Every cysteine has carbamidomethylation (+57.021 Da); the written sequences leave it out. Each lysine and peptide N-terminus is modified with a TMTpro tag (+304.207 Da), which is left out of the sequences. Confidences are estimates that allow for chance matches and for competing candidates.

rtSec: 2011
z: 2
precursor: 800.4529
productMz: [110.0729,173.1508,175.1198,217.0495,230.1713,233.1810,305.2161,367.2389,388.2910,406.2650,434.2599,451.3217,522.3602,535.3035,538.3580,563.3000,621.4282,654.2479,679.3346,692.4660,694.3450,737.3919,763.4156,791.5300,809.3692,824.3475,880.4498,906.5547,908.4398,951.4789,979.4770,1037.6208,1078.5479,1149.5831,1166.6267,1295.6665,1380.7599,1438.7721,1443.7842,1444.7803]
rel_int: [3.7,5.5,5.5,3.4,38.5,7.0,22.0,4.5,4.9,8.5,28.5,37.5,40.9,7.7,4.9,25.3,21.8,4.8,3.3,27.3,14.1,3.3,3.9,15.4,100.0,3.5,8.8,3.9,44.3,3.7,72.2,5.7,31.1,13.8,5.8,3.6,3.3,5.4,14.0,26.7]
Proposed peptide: EEMDVAVAK (prob. 99%)
Chemical formula: C57[13C]14H120N12[15N]4O22S | Calculated mass: 1598.8835 Da | Precursor mass error: +4.8 ppm | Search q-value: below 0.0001 | Precursor neutral mass: 1598.891 Da
Fragment annotation:
y1+ 451.3217
y2+ 522.3602
y3+ 621.4282
y4+ 692.4660
y5+ 791.5300
y6+ 906.5547
b1+ 434.2599
b2+ 563.3000
b3+ 694.3450
b4+ 809.3692
b5+ 908.4398
b6+ 979.4770
b7+ 1078.5479
b8+ 1149.5831
a1+ 406.2650
a2+ 535.3035
a5+ 880.4498
a6+ 951.4789
tag ion 305.2161

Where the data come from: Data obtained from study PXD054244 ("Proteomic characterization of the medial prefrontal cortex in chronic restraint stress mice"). Species sampled: Mus musculus. Recorded for this sample: material: medial prefrontal cortex. Digest: trypsin. For these measurements the instrument was Orbitrap Fusion Lumos.